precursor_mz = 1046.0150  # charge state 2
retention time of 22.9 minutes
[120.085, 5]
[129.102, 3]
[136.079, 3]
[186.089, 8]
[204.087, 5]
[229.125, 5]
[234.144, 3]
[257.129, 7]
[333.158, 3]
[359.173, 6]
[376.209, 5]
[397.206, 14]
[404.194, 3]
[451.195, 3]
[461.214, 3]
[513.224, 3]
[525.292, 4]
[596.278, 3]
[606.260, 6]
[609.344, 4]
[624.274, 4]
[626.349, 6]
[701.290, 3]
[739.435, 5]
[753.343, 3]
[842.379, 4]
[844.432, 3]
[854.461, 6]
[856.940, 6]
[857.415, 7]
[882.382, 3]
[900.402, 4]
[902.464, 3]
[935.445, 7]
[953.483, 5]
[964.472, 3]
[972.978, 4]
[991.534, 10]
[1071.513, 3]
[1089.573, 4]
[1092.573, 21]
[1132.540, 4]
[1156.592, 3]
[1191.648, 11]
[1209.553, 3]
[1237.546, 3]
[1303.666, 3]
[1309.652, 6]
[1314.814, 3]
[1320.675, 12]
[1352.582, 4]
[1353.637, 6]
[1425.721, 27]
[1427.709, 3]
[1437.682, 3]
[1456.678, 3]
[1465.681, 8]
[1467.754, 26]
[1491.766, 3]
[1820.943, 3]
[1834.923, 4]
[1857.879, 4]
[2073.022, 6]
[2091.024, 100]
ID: GAGAFGYFEVTHDITKYSK 99%
Mods: none
Calculated mass: 2090.0109 Da
Explained intensity: 66%
Bond coverage: 15 of 18
Protein match: Catalase (CAT, P04040)
Residues: 78-96
Precursor neutral mass: 2090.015 Da
Interpreted peaks: y1-H2O = 129.10 | b3 = 186.09 | y2 = 234.14 | b4 = 257.13 | internal-GAFG = 333.16 | y3 = 397.21 | b5 = 404.19 | b6 = 461.21 | b7-H2O = 606.26 | b7 = 624.27 | y5 = 626.35 | y6 = 739.44 | b8-H2O = 753.34 | y14 2+ = 844.43 | y7 = 854.46 | b9-H2O = 882.38 | b9 = 900.40 | y16 2+ = 953.48 | b18 2+ = 972.98 | y8 = 991.53 | y9 = 1092.57 | y10 = 1191.65 | b12 = 1237.55 | y11-NH3 = 1303.67 | y11 = 1320.68 | b13 = 1352.58 | a14 = 1437.68 | b14 = 1465.68 | y12 = 1467.75 | y15 = 1834.92 | b17 = 1857.88 | precursor = 2091.02

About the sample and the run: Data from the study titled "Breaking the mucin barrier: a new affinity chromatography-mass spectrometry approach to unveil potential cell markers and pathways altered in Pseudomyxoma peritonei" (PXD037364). The study covers Homo sapiens and Trypanosoma cruzi cruzi. Peptides were generated by digestion with trypsin. Mass spectrometer: TripleTOF 6600.